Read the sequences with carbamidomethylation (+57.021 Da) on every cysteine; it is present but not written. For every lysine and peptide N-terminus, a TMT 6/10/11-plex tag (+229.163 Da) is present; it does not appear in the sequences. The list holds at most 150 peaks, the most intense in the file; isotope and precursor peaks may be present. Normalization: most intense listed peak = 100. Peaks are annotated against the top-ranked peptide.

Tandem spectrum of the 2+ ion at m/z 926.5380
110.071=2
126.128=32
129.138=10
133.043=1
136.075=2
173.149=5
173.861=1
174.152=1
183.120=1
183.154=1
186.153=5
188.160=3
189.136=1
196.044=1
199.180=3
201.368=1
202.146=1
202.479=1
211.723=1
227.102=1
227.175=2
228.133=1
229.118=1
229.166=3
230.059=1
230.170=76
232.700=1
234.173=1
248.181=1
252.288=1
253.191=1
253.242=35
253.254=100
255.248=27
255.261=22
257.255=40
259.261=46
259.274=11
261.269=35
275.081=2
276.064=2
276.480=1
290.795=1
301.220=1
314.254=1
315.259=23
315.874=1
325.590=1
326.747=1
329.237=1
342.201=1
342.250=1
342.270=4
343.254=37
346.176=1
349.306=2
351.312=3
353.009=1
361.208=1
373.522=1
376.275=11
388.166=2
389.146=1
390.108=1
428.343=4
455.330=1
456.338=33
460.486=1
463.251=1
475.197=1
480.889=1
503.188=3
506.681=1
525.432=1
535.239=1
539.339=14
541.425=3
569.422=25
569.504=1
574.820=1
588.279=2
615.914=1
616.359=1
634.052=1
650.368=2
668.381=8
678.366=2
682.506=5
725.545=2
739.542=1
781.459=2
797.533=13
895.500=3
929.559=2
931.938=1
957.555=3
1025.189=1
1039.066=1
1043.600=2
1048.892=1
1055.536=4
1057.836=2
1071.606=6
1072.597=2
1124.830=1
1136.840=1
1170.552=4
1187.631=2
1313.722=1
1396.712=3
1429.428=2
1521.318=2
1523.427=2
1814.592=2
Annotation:
ion	m/z
y1 +K	376.28
y2 +Y	539.34
y3 +E	668.38
y4 +L	781.46
y5 +N	895.50
y6 +C	1055.54
b1 +I	343.25
b2 +L	456.34
b3 +L	569.42
b4 +L	682.51
b5 +D	797.53
b6 +C	957.56
b7 +N	1071.61
b9 +LE	1313.72
y3-H2O	650.37
a1	315.26
a2	428.34
a3	541.43
LLD internal	342.20
CNL internal	388.17
LDC internal	389.15
DCN internal	390.11
LDCN internal	503.19
immonium C(cam)	133.04
immonium Y	136.08
whole tag	230.17
tag reporter	126.13
tag reporter	129.14
Likeliest peptide: ILLLDCNLEYK [99%]
Mods: only the fixed ones
Formula: C79[13C]8H144N16[15N]2O23S
Precursor mass error: +1.8 ppm
Matched intensity: 43%
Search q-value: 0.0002
Neutral mass: 1851.061 Da
Order not shown by the fragments: none

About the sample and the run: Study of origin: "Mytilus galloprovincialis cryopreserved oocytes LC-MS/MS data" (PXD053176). Sample origin: Mytilus galloprovincialis. Recorded for this sample: material: oocytes; multiplexed conditions: seawater control, DMSO 1.5 M, ethylene glycol 1.5 M, each cryoprotectant with flash freezing or monitored slow freezing; fraction: 6. The protein sample was treated with trypsin for digestion. Which instrument? LTQ Orbitrap Elite.